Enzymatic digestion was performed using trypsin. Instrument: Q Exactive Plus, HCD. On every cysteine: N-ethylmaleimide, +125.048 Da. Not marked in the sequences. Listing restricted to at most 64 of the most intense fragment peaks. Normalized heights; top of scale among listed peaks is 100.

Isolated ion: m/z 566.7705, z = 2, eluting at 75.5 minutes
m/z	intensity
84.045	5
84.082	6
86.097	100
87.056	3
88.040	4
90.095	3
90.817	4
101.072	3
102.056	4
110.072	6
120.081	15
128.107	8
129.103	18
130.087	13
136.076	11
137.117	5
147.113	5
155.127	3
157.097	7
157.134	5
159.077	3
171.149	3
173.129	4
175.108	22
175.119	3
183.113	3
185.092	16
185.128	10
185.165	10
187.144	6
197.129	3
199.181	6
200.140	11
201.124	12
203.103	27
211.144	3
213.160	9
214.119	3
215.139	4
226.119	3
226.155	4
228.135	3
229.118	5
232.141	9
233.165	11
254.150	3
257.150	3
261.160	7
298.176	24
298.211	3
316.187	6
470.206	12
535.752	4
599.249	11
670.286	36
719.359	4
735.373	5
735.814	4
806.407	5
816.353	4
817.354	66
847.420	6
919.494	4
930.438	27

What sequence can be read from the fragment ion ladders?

The precursor at m/z 566.7705, charge 2+, has a neutral mass of 1131.526 Da.

y fragments, read from the C-terminus, starting with one water and one proton (19.018):
y1 185.128: +166.110 = R(+10.01)
y3 470.206: +285.078 = a gap, perhaps C(+125.05) + G
y4 599.249: +129.043 = E
y5 670.286: +71.037 = A
y6 817.354: +147.068 = F
y7 930.438: +113.084 = L/I
Difference between MH+ and the last y ion: 202.10 = a gap, perhaps A + M, or T + T

b series (read from the N-terminus; start 1.007, a proton):
b2 203.103: +202.096 = a gap, perhaps A + M, or T + T
b3 316.187: +113.084 = L/I

Partial sequence: [202.096 Da]LFAE[285.078 Da]R[Label:13C(6)15N(4)]. L stands for leucine or isoleucine, which have the same mass.

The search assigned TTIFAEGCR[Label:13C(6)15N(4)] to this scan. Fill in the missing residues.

- TT: calculated 202.095, observed 202.096
- GC[Nethylmaleimide]: calculated 285.078, observed 285.078
Calculated mass 1131.526 Da; observed 1131.526 Da.

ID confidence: very high, 99%
Peak assignments:
m/z 86.097: L/I immonium
m/z 817.354: y6
m/z 670.286: y5
m/z 930.438: y7
m/z 203.103: b2
m/z 298.176: b3-H2O
m/z 175.108: a2
m/z 185.092: b2-H2O
m/z 120.081: F immonium
m/z 470.206: y3
m/z 599.249: y4
m/z 233.165: int(IF-CO)
m/z 185.128: y1
m/z 261.160: int(IF)
m/z 187.144: int(TI-CO)
m/z 316.187: b3
m/z 84.045: E-H2O immonium
m/z 215.139: int(TI)
m/z 102.056: E immonium
m/z 197.129: int(TI-H2O)